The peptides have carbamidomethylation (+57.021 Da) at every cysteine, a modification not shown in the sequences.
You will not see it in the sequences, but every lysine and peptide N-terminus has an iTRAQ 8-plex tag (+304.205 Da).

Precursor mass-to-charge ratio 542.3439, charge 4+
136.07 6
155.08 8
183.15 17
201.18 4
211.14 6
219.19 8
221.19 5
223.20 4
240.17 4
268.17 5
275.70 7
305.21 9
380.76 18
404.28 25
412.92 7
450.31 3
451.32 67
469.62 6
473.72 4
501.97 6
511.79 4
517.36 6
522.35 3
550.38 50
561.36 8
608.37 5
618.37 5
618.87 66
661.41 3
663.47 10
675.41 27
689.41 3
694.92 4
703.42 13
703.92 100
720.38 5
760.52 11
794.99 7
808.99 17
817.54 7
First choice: VIGDKDLGPIVK
Certainty: 99%
Close rivals: none found
PTMs: only the fixed ones; Formula: C78[13C]21H172N23[15N]3O26; Calculated monoisotopic mass: 2165.3552 Da; Matched intensity: 83%; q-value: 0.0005; Order not shown by the fragments: G3-D4
What each peak is:
- internal-GP, 155.08
- internal-PI-28, 183.15
- internal-PI, 211.14
- internal-LGP, 268.17
- y2^2, 275.70
- tag ion, 305.21
- y4^2, 380.76
- b1, 404.28
- y1, 451.32
- b2, 517.36
- y2, 550.38
- b5^2, 561.36
- b6^2, 618.87
- a4, 661.41
- y3, 663.47
- b7^2, 675.41
- b4, 689.41
- b8-18^2, 694.92
- b8^2, 703.92
- internal-GDKD, 720.38
- y4, 760.52
- b10^2, 808.99
- y5, 817.54

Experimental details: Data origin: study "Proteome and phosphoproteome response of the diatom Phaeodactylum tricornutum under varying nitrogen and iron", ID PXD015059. Sampled organism(s): Phaeodactylum tricornutum. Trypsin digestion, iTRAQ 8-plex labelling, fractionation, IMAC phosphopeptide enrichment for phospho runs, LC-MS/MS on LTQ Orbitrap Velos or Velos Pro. enzyme=trypsin. Spectrometer: LTQ Orbitrap Velos.